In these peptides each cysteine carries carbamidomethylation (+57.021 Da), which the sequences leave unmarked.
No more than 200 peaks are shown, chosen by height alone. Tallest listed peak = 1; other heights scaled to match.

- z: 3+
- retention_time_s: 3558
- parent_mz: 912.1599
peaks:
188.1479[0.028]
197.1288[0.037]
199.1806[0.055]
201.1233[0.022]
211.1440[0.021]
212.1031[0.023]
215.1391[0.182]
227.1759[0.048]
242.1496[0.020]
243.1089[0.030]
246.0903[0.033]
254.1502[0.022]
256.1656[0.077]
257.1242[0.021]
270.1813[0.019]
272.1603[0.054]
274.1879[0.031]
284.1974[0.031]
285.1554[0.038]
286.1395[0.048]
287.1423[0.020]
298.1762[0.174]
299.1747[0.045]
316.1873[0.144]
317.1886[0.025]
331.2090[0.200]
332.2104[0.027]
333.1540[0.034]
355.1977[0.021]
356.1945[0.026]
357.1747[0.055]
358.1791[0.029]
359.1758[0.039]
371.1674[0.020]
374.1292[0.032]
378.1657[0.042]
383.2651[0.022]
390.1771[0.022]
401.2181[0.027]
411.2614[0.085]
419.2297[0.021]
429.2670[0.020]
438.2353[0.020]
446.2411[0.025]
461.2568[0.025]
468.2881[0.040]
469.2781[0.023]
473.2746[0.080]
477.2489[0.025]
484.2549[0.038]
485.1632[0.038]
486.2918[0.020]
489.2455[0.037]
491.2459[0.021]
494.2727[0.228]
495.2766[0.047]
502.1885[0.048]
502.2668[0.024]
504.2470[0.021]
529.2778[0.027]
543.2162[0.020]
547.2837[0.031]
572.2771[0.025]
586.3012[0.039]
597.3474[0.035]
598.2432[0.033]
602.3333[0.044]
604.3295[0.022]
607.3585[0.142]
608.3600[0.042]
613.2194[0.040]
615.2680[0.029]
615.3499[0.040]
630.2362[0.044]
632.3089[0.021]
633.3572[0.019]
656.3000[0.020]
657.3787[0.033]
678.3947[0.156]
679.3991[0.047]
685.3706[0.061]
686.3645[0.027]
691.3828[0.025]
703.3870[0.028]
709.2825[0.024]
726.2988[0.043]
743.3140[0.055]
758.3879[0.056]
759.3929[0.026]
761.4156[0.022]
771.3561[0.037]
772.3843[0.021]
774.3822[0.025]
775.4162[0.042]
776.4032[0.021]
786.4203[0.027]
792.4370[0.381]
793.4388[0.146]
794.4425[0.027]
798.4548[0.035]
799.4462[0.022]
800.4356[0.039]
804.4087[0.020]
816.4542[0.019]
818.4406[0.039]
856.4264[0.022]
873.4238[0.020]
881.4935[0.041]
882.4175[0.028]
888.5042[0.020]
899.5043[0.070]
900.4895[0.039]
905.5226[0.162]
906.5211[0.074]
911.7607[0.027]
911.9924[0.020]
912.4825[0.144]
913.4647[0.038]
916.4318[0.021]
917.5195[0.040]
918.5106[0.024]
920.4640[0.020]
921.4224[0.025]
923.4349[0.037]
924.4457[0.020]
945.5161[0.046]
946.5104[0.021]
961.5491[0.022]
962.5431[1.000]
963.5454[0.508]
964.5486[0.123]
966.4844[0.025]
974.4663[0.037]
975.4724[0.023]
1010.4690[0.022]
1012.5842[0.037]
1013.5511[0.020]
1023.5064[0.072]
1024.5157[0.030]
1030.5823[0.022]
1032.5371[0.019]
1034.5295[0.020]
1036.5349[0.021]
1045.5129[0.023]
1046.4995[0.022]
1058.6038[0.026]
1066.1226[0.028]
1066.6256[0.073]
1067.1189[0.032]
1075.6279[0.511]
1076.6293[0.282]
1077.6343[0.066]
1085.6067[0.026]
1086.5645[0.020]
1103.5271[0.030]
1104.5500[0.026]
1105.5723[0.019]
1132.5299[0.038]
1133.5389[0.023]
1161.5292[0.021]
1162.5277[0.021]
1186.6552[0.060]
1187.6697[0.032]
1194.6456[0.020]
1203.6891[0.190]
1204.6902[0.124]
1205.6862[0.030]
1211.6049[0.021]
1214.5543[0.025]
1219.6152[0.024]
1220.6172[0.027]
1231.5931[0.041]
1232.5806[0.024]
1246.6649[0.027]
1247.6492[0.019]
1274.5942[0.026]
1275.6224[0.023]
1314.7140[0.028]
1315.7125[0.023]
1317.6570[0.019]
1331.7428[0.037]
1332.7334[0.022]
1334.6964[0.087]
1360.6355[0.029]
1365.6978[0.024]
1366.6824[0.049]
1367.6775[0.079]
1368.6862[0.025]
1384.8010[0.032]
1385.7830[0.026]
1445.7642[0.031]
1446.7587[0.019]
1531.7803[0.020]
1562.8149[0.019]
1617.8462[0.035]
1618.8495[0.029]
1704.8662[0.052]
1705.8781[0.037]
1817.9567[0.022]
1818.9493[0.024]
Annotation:
b2-18: 197.1288
internal LS: 201.1233
b2: 215.1391
internal QL: 242.1496
internal NQ: 243.1089
internal TIG-18: 254.1502
internal QQ: 257.1242
internal GVL: 270.1813
internal TIG: 272.1603
y2: 274.1879
internal LGL: 284.1974
internal QGV: 285.1554
b3-18: 298.1762
b3: 316.1873
b3 iso1: 317.1886
y3: 331.2090
y3 iso1: 332.2104
internal GFQ: 333.1540
internal GLNA: 356.1945
internal NQQ: 371.1674
internal SGDN: 374.1292
internal GFQG: 390.1771
b4-18: 411.2614
internal TIGF: 419.2297
b4: 429.2670
internal IGFQ: 446.2411
y4-17: 477.2489
internal NQQL: 484.2549
b5: 486.2918
y4: 494.2727
y4 iso1: 495.2766
y5: 607.3585
y5 iso1: 608.3600
b6-18: 615.3499
b6: 633.3572
y6: 678.3947
y6 iso1: 679.3991
b7: 761.4156
y7-17: 775.4162
y7: 792.4370
y7 iso1: 793.4388
y7 iso2: 794.4425
b8-18: 800.4356
b8: 818.4406
b9-18: 899.5043
b9-17: 900.4895
y8: 905.5226
y8 iso1: 906.5211
y9-17: 945.5161
y9: 962.5431
y9 iso1: 963.5454
y9 iso2: 964.5486
b10-18: 1012.5842
y10-17: 1058.6038
y10: 1075.6279
y10 iso1: 1076.6293
y10 iso2: 1077.6343
y11-17: 1186.6552
y11: 1203.6891
y11 iso1: 1204.6902
y11 iso2: 1205.6862
y12-17: 1314.7140
y12-17 iso1: 1315.7125
y12: 1331.7428
b15: 1531.7803
y15: 1617.8462
y15 iso1: 1618.8495
y16: 1704.8662
y16 iso1: 1705.8781
y17: 1817.9567
y17 iso1: 1818.9493
Ranking:
#1 TITIGFQGVLSGDNQQLGLNALYGVR - 99%
Modified residues: none | Intensity explained: 61% | Backbone bonds with an ion: 21 of 25 | From protein: Branched-chain amino acid ABC transporter (FRAAL0725, Q0RSR2) | Location: 21-46 | Organism: Frankia alni | Observed mass: 2733.458 Da | Order not fixed by the main ion series: T1-I2, G12-N14, V25-R26

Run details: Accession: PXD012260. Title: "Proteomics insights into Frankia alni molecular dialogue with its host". The biological source of the sample is Frankia alni ACN14a. Recorded for this sample: strain: ACN14a. Cleavage enzyme: trypsin. Measured on Q Exactive.